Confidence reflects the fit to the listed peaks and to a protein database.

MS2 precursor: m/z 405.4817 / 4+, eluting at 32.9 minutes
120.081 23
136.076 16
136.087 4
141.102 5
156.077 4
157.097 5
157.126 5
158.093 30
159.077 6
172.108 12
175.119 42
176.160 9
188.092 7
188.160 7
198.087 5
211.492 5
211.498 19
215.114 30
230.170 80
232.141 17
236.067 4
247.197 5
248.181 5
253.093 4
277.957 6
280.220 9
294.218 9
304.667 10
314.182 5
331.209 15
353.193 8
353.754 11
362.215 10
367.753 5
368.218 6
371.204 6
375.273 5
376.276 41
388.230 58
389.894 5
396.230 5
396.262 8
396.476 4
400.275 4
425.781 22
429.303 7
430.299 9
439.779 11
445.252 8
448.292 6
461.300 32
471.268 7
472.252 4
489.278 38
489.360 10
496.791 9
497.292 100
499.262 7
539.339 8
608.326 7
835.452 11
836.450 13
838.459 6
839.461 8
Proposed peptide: (tmt)-K(tmt)FGSDHTGVGR
Estimated confidence: high, 99%
Other contenders: none in contention
Calculated mass: 1617.8993 Da | Matched intensity: 58% | Cleavages seen: 10 of 10 | Residues the ladder does not order: none
Labelled peaks: {"120.081": "F immonium", "157.097": "int. GV", "158.093": "y1-NH3", "159.077": "int. TG", "175.119": "y1", "215.114": "y2-NH3", "230.170": "tag ion", "232.141": "y2", "253.093": "int. DH", "294.218": "b1++", "304.667": "y6-H2O++", "314.182": "y3-NH3", "331.209": "y3", "367.753": "b2++", "371.204": "y4-NH3", "388.230": "y4", "396.262": "b3++", "439.779": "b4++", "471.268": "y5-H2O", "472.252": "y5-NH3", "489.278": "y5", "497.292": "b5++", "608.326": "y6-H2O"}

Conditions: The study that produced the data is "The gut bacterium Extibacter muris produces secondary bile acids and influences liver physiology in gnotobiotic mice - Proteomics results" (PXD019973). Sampled organism(s): Mus musculus. Experimental condition: material: liver. For digestion, trypsin was used. Instrument: Q Exactive HF.